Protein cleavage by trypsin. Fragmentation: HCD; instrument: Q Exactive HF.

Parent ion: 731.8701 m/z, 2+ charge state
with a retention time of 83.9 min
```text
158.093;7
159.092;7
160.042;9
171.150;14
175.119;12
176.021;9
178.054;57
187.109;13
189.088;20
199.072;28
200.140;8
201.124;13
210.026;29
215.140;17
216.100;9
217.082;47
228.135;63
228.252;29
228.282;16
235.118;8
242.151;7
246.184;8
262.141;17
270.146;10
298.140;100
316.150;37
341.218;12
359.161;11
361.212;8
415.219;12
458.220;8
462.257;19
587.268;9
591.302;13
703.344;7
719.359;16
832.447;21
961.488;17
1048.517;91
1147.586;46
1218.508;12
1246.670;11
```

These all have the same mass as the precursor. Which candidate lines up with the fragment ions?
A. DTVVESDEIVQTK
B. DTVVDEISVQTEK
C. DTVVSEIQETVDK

Option C. Count of matched b and y ions: 7 for A, 6 for B and 13 for C.

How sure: high, 99%
Peak assignments:
m/z 298.14: b3-H2O
m/z 1048.52: y9
m/z 217.08: b2
m/z 1147.59: y10
m/z 316.15: b3
m/z 199.07: b2-H2O
m/z 832.45: y7
m/z 189.09: a2
m/z 462.26: y4
m/z 961.49: y8
m/z 262.14: y2
m/z 719.36: y6
m/z 187.11: int VS
m/z 201.12: int TV
m/z 591.30: y5
m/z 415.22: b4
m/z 1246.67: y11
m/z 361.21: y3
m/z 242.15: int IQ